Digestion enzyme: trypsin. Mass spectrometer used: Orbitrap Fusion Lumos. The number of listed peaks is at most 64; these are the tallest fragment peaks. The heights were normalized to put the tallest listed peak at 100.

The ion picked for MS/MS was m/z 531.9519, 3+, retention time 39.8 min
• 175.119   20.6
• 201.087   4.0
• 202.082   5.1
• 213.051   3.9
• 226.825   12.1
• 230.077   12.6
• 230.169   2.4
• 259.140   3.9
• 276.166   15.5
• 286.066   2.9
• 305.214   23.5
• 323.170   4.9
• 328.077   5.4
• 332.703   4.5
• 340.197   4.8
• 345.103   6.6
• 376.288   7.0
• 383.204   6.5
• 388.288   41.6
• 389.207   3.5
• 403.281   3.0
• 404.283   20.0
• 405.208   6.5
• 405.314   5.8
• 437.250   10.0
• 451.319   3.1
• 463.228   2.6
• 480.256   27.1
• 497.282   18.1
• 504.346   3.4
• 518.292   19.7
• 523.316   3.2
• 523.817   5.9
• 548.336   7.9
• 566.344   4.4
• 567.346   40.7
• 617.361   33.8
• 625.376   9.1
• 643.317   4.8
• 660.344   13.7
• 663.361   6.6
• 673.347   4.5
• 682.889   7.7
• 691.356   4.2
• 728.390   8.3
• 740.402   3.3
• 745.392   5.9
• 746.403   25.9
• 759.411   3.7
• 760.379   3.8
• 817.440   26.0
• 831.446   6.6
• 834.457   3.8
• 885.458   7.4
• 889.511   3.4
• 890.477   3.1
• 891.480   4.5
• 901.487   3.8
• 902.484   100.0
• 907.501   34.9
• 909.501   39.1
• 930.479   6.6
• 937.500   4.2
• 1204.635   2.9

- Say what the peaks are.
  175.119 y1; 276.166 y2; 405.208 y3; 518.292 y4; 617.361 y5; 746.403 y6; 817.440 y7; 625.376 y8^2; 682.889 y9^2; 740.402 y10^2; 230.077 b2; 345.103 b3; 389.207 b4^2; 259.140 y2-NH3; 728.390 y6-H2O; 213.051 b2-NH3; 328.077 b3-NH3; 760.379 b4-NH3; 202.082 a2; 663.361 internal DDK[TMTpro]; 305.214 intact tag

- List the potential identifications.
  NDDK[TMTpro]AEVIETR
Estimated confidence: almost certain
Close rivals: none

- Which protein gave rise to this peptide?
  Adenylate kinase (adk, P61115), residues 159 to 169.

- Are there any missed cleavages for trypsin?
  The enzyme failed to cut after K4, giving a count of 1.